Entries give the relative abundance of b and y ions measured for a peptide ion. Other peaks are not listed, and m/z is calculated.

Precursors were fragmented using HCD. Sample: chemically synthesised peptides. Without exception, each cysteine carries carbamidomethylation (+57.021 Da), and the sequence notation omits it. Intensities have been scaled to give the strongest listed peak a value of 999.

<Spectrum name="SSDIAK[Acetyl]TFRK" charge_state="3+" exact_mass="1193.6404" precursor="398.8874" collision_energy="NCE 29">
<mass_to_charge>147.113 175.071 290.098 303.214 361.221 396.740 403.182 450.282 453.282 510.795 551.330 554.311 721.436 792.473 905.557</mass_to_charge>
<RelativeIntensity>110 250 80 70 220 669 10 180 430 430 699 250 490 999 50</RelativeIntensity>
<assignment>"y_1" "b_2" "b_3" "y_2" "y_5++" "y_6++" "b_4" "y_3" "y_7++" "y_8++" "y_4" "y_9++" "y_5" "y_6" "y_7"</assignment>
</Spectrum>

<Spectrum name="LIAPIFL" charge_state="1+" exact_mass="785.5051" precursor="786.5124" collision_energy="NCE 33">
<mass_to_charge>227.175 279.170 298.213 392.254 395.265 489.307 508.349 560.344 655.418</mass_to_charge>
<RelativeIntensity>330 999 160 70 220 999 60 260 40</RelativeIntensity>
<assignment>"b_2" "y_2" "b_3" "y_3" "b_4" "y_4" "b_5" "y_5" "b_6"</assignment>
</Spectrum>

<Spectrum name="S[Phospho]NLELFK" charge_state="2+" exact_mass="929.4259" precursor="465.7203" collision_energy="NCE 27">
<mass_to_charge>147.113 282.049 294.181 325.200 382.221 395.133 407.265 524.175 536.308 649.392 763.435</mass_to_charge>
<RelativeIntensity>579 50 519 50 10 40 689 20 999 739 210</RelativeIntensity>
<assignment>"y_1" "b_2" "y_2" "y_5++" "y_6++" "b_3" "y_3" "b_4" "y_4" "y_5" "y_6"</assignment>
</Spectrum>

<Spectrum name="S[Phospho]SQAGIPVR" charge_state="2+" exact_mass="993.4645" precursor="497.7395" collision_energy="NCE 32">
<mass_to_charge>175.119 255.038 274.187 371.240 383.096 454.133 484.324 541.346 612.383 740.441 827.473</mass_to_charge>
<RelativeIntensity>100 10 10 440 60 10 50 490 999 50 30</RelativeIntensity>
<assignment>"y_1" "b_2" "y_2" "y_3" "b_3" "b_4" "y_4" "y_5" "y_6" "y_7" "y_8"</assignment>
</Spectrum>